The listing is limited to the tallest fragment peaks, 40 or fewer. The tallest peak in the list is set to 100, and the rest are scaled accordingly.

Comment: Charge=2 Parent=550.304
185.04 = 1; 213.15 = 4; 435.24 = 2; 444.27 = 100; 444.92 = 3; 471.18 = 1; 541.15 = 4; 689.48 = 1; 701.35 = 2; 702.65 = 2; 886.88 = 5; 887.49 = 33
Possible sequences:
#1 VLPTDELNAK | 0.85
Modifications: none | Formula: C48H82N12O17 | Bonds covered: 1 of 9 | Organism: Anaerotignum neopropionicum | Measured neutral mass: 1098.593 Da | Peptide ends: one end was not made by the enzyme | Order not fixed by the main ion series: V1-L2, P3-K10
Assigned peaks:
ion	m/z
y8	887.49
y8^2	444.27
b2	213.15
y8-H2O^2	435.24
precursor-H2O^2	541.15

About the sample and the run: The study's record names Acetobacterium wieringae and Anaerotignum neopropionicum DSM 3847. Recorded for this sample: strain: Acetobacterium wieringae strain JM + Anaerotignum neopropionicum DSM 3847; material: cell pellet; treatment: carbon monoxide with 20 mM acetate; medium: basal medium with 1 mM formate, 0.1 g/L yeast extract, 20 mM acetate, CO/N2/CO2 (50:30:20) headspace; time: day 15; extract: SDS lysate, in-gel trypsin digest; fraction: gel slice 2. Proteins were cut into peptides with trypsin. Which instrument and fragmentation? LTQ Orbitrap and CID. The fragment scans are low resolution (about ±0.5 m/z).